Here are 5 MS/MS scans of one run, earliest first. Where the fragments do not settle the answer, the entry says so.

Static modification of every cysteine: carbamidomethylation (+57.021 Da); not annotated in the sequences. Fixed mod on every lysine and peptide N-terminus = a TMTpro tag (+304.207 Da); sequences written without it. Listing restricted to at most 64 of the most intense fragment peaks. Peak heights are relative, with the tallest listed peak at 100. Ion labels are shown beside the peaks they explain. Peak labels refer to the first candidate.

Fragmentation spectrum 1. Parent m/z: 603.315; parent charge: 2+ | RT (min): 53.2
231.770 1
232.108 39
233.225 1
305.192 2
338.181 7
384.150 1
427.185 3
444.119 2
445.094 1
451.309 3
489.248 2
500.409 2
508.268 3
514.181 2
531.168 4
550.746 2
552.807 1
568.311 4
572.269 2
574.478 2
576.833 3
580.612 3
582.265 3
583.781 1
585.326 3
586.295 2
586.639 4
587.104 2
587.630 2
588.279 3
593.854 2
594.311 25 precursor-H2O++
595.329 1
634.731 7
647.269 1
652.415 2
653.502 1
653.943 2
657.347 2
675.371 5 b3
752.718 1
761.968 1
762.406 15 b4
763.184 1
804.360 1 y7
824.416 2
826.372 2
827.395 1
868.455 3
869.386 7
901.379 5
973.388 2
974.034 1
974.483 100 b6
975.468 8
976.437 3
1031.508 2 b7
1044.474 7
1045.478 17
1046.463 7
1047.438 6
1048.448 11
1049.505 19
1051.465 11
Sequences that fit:
1. PSWSPDGR 0.99
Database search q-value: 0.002; Source protein: TolB protein (KY5_0227c, A0A291Q171)

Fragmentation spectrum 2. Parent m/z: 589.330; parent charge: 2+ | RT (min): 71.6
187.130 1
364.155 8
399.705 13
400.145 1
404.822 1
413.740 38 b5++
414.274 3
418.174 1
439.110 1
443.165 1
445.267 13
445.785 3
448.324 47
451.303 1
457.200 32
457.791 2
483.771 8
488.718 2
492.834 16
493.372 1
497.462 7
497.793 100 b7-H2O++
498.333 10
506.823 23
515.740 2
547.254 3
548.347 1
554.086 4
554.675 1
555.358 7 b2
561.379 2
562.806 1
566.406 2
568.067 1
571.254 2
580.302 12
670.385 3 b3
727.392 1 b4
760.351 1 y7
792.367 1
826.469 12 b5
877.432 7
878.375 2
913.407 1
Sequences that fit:
1. LHDGVSVF 0.99
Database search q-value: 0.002; Source protein: ATP synthase subunit beta (atpD, A0A291QFM2)

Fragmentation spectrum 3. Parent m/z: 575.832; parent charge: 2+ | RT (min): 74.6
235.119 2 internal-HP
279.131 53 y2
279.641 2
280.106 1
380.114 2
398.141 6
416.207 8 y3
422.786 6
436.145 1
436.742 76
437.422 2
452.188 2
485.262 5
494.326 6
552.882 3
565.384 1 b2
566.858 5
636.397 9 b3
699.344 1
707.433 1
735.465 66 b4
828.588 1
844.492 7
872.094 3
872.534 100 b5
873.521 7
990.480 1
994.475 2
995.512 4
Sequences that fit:
1. FIAVHPY 0.95
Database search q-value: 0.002; Source protein: Outer membrane stress sensor protease DegS (KY5_2774, A0A291Q840)

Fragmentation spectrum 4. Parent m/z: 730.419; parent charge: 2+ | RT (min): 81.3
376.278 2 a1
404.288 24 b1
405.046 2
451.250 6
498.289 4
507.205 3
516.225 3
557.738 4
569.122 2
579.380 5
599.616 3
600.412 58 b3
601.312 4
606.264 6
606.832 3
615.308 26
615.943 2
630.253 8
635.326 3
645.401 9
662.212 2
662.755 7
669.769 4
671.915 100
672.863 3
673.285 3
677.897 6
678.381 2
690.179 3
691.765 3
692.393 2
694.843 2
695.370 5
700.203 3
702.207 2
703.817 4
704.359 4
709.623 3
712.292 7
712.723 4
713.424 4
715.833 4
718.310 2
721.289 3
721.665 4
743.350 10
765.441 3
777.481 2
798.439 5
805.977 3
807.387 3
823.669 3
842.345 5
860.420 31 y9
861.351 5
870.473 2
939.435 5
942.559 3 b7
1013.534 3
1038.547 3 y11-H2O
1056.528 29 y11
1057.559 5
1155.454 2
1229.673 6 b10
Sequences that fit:
1. VPVPTGSATDLV 0.60

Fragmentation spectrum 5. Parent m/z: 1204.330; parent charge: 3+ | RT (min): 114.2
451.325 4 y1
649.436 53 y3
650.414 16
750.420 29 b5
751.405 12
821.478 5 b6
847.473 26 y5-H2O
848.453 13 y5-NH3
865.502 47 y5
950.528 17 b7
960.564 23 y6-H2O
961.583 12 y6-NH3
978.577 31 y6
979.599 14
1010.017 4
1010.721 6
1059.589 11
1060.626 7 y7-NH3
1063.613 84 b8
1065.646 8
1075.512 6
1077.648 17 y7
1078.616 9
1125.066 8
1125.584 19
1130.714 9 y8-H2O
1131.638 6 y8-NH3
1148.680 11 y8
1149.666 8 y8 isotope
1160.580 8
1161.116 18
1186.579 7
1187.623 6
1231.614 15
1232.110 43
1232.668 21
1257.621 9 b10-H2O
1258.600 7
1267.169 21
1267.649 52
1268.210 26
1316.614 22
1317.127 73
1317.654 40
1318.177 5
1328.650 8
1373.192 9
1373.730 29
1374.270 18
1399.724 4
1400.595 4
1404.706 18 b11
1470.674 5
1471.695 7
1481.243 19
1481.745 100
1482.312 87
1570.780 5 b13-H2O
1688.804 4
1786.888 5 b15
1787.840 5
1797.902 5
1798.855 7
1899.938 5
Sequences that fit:
1. SLSSAAELPDEPSVVSYLVAAAAVLDTPTK as its M+1 isotope 0.90
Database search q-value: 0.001; Source protein: Uncharacterized protein, similar to the N-terminal domain of Lon protease (KY5_2035, A0A291Q6E1)

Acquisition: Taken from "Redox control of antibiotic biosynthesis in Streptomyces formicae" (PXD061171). The sample derives from Streptomyces formicae. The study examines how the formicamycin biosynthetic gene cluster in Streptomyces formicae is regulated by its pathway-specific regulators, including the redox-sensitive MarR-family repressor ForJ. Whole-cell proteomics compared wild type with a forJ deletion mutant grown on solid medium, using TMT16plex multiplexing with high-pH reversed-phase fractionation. Sample conditions: material: whole-cell biomass; medium: SFM agar; time: 5 days growth. The protein sample was treated with trypsin for digestion. Run on Orbitrap Eclipse, fragmented with CID.